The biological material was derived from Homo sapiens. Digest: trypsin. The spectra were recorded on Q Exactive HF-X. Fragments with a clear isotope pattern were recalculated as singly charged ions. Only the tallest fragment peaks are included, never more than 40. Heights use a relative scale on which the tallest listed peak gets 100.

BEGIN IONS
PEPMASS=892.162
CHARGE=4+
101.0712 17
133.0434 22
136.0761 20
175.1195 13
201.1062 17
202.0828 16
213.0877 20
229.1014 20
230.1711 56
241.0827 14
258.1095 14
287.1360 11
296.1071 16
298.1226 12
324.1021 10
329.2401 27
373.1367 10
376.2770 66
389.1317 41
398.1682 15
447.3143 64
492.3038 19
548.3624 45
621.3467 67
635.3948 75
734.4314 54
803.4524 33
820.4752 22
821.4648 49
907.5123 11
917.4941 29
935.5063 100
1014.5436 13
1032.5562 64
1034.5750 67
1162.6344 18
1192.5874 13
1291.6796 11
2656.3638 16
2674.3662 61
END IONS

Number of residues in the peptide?
Residue count: 27.

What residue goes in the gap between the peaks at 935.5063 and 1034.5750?
For a gap of 99.0687, the match is valine (V), with residue mass 99.0684.

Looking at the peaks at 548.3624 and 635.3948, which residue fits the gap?
Subtraction gives 87.0324, which matches the residue mass of serine (S) (87.0320).

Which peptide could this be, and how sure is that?
[TMT6plex]-VYELSNVQEDSQPMC[Carbamidomethyl]YSNC[Carbamidomethyl]PDGQSTAK[TMT6plex]
P(correct): 0.99

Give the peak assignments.
101.0712: imm(Q)
133.0434: imm(C(cam))
136.0761: imm(Y)
201.1062: internal-PM-CO
202.0828: internal-SN
213.0877: internal-PD
229.1014: internal-PM
230.1711: cleaved tag
258.1095: internal-QE
296.1071: internal-C[Carbamidomethyl]Y-CO
324.1021: internal-C[Carbamidomethyl]Y
329.2401: b1
373.1367: internal-QED
376.2770: y1
389.1317: internal-PMC[Carbamidomethyl]
398.1682: internal-PDGQ
447.3143: y2
492.3038: b2
548.3624: y3
621.3467: b3
635.3948: y4
734.4314: b4
803.4524: b5-H2O
820.4752: y6
821.4648: b5
907.5123: a6
917.4941: b6-H2O
935.5063: b6
1014.5436: y8-H2O
1032.5562: y8
1034.5750: b7
1162.6344: b8
1192.5874: y9
1291.6796: b9

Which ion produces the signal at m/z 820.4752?
The ion y6 gives the peak at m/z 820.4752; it corresponds to the last 6 residues (GQSTAK), charge 1+.